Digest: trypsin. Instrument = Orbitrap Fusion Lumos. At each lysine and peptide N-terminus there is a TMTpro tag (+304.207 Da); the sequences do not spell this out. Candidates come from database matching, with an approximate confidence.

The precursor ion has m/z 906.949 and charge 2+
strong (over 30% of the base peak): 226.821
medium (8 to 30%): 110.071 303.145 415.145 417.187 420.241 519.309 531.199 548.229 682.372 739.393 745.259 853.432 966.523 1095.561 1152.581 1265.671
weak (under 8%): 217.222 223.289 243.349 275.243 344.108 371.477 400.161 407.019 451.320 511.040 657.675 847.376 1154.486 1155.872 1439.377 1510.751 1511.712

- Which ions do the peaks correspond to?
  y2 +HF 303.145
y3 +N 417.187
y4 +M 548.229
y7 +EGL 847.376
b1 +D 420.241
b2 +V 519.309
b3 +Y 682.372
b4 +G 739.393
b5 +N 853.432
b6 +I 966.523
b7 +E 1095.561
b8 +G 1152.581
b9 +L 1265.671
b11 +MN 1510.751
y3-NH3 400.161
y4-NH3 531.199
imm. H 110.071

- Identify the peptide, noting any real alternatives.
  DVYGNIEGLMNHF
Estimated probability: 0.99
Other contenders: none in contention